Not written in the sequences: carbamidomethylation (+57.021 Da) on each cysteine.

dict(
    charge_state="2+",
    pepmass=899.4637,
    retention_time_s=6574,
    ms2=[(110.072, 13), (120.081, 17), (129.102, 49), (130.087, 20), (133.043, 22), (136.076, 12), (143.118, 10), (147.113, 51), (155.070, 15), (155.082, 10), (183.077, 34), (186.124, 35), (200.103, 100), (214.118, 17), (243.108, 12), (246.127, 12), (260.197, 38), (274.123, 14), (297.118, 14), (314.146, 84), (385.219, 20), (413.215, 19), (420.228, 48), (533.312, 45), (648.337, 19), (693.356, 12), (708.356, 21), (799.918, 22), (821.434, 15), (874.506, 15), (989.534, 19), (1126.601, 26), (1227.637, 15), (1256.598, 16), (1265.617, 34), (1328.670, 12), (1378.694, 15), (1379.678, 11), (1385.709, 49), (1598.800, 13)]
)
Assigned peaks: 200.103 is b2, 314.146 is b3, 147.113 is y1, 1385.709 is y12, 129.102 is y1-H2O, 420.228 is y3, 533.312 is y4, 260.197 is y2, 186.124 is internal NV-CO, 183.077 is b2-NH3, 1265.617 is b12, 1126.601 is y9, 133.043 is C(cam) immonium, 799.918 is y14^2+, 385.219 is a4, 130.087 is y1-NH3, 413.215 is b4, 648.337 is y5, 989.534 is y8, 214.118 is internal NV, 1378.694 is b13, 1227.637 is y10, 874.506 is y7, 297.118 is b3-NH3, 274.123 is internal IC, 110.072 is H immonium, 243.108 is internal QN, 246.127 is internal IC-CO, 693.356 is y12^2+
Proposed peptide: AQNVGTTHDLLDICLK
Confidence: 0.99
Close rivals: nothing close
Share of listed intensity explained: 85%
Bond coverage: 12 of 15
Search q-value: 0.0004
Termini: one end was not made by the enzyme
Order not shown by the fragments: A1-Q2, G5-T6

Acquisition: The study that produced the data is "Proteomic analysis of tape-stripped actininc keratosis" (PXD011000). Organism(s): Homo sapiens. Tape-stripped stratum corneum; RapiGest extraction with sonication and heating, TCEP reduction, iodoacetamide alkylation, trypsin digestion, Oasis HLB desalting; label-free LC-MS/MS on Q Exactive. Sample conditions: material: skin stratum corneum (tape strip); clinical group: actinic keratosis lesion. The digest was prepared with trypsin. Mass spectrometer: Q Exactive. Fragmentation method: HCD.